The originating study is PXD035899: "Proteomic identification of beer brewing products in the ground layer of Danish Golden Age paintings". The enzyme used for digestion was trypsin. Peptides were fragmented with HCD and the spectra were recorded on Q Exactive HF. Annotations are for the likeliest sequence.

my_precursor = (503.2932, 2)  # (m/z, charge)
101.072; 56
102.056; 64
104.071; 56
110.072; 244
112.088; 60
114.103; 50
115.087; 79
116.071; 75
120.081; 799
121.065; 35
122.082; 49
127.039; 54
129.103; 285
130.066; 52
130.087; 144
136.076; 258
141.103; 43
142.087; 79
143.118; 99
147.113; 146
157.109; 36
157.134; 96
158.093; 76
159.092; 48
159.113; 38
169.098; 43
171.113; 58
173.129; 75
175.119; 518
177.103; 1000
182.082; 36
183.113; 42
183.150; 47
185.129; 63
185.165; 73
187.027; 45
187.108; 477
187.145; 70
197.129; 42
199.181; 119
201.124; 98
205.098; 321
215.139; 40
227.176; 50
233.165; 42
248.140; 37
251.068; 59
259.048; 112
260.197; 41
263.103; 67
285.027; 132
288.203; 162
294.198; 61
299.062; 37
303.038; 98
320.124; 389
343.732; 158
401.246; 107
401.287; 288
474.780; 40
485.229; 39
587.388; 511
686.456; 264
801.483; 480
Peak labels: 175.12 y1 +R, 288.20 y2 +L, 401.29 y3 +I, 587.39 y4 +K[Carboxymethyl], 294.20 y4++, 686.46 y5 +V, 343.73 y5++, 801.48 y6 +D, 401.25 y6++, 474.78 y7++ +F, 205.10 b2 +GF, 320.12 b3 +D, 157.11 y1-H2O, 158.09 y1-NH3, 177.10 a2, 199.18 internal-IL-CO, 227.18 internal-IL, 263.10 internal-FD, 112.09 immonium R-NH3, 120.08 immonium F
Proposed sequence: GFDVK[Carboxymethyl]ILR (fair, 75%)
Precursor neutral mass: 1004.572 Da